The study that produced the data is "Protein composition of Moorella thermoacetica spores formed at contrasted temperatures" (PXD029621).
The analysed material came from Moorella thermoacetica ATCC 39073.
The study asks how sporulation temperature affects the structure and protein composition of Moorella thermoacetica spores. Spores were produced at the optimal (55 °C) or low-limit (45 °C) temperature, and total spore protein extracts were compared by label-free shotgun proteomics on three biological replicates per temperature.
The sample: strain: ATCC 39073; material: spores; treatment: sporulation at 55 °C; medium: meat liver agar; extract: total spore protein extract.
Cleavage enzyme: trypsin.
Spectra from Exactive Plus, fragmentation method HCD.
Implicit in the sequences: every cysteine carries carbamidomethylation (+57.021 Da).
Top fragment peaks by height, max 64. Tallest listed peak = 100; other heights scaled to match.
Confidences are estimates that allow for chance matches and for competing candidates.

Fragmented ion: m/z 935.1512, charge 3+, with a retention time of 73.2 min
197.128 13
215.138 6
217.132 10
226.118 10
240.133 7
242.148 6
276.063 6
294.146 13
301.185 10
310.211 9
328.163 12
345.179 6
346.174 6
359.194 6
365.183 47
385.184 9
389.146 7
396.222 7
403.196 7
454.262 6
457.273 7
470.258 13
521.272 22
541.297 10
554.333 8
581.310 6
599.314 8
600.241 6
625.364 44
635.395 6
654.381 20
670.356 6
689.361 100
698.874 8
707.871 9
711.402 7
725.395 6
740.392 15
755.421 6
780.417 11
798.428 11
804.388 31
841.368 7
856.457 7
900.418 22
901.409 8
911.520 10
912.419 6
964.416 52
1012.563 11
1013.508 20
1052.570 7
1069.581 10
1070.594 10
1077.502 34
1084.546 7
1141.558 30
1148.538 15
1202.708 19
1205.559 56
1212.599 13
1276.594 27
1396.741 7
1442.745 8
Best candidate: TDKPVIGSLTGPFTLAGALCDPAGVAM(+15.99)K, 99%
Elemental formula: C123H203N31O39S2 | Calculated mass: 2802.4296 Da | Intensity explained: 83% | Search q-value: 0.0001 | Neutral mass: 2802.432 Da
Ion assignments: 197.128 internal PV, 215.138 internal LT, 226.118 internal PAG, 242.148 internal LAG, 276.063 internal CD, 294.146 y2, 301.185 y3-CH4SO, 310.211 internal PVI, 328.163 internal PFT-H2O, 345.179 b3, 346.174 internal PFT, 365.183 y3, 389.146 internal LCD, 396.222 internal PAGVA, 403.196 internal TGPF, 454.262 internal PVIGS, 457.273 y5-CH4SO, 521.272 y5, 541.297 b5, 625.364 y7-CH4SO, 654.381 b6, 689.361 y7, 698.874 b14-H2O 2+, 707.871 b14 2+, 711.402 b7, 740.392 y8-CH4SO, 755.421 b15-H2O 2+, 780.417 b8-H2O, 798.428 b8, 804.388 y8, 900.418 y9-CH4SO, 911.520 b9, 964.416 y9, 1012.563 b10, 1013.508 y10-CH4SO, 1069.581 b11, 1077.502 y10, 1084.546 y11-CH4SO, 1141.558 y12-CH4SO, 1148.538 y11, 1205.559 y12, 1212.599 y13-CH4SO, 1276.594 y13, 1396.741 b14-H2O